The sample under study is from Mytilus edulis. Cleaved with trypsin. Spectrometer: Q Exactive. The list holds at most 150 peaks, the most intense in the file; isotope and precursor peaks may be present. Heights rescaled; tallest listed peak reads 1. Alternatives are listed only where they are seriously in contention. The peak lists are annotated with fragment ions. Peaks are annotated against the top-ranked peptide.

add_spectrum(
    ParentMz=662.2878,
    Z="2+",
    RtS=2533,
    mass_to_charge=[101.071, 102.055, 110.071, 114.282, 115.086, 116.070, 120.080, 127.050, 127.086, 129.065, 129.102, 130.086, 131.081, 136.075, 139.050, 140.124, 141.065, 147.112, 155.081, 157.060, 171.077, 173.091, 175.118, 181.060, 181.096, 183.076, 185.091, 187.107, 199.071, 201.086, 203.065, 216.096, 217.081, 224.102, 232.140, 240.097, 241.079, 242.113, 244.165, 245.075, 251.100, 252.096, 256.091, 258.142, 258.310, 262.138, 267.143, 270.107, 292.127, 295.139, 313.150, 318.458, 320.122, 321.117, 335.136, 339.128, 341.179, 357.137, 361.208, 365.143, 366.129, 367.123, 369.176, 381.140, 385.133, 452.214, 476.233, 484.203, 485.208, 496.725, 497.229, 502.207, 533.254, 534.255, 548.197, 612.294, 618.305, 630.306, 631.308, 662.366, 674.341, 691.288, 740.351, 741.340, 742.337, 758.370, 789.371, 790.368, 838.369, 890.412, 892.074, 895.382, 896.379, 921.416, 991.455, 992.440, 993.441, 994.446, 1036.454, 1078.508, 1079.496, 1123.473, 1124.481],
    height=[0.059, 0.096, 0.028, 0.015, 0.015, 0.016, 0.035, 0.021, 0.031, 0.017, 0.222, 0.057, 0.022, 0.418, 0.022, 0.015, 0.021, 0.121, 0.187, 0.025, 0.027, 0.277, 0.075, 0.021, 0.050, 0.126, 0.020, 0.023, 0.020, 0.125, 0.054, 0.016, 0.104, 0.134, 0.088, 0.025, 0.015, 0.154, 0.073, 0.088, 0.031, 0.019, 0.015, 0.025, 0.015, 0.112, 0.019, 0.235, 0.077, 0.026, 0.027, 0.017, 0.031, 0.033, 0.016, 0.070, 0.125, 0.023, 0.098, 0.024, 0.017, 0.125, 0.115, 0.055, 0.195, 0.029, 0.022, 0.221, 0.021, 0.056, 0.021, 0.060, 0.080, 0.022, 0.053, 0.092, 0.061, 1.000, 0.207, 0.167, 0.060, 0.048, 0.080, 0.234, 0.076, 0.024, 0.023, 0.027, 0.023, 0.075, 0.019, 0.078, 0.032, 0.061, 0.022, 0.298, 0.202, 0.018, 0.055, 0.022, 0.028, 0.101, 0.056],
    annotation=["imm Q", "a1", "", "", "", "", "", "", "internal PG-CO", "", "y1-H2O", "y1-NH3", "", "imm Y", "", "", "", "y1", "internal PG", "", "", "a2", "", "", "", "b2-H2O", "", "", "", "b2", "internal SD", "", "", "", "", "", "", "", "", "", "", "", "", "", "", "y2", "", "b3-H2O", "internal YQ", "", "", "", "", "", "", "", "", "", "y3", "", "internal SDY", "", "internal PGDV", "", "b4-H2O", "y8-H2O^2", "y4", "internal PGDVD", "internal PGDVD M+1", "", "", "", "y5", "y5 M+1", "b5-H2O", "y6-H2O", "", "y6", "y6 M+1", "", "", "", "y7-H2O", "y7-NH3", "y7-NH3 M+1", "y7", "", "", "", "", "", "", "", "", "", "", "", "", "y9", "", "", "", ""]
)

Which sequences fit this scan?
EASDYQPGDVDK (confidence 0.99)

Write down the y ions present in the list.
y1, y2, y3, y4, y5, y6, y7 and y9.

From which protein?
F-actin-capping protein subunit alpha (MEDL_67279, A0A8S3VLQ5), residues 104 to 115.

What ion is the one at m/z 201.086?
You are looking at b2 at m/z 201.086, which corresponds to the first 2 residues (EA), charge 1+.

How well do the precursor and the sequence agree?
The calculated value is m/z 662.2886, and the resulting error is -1.2 ppm.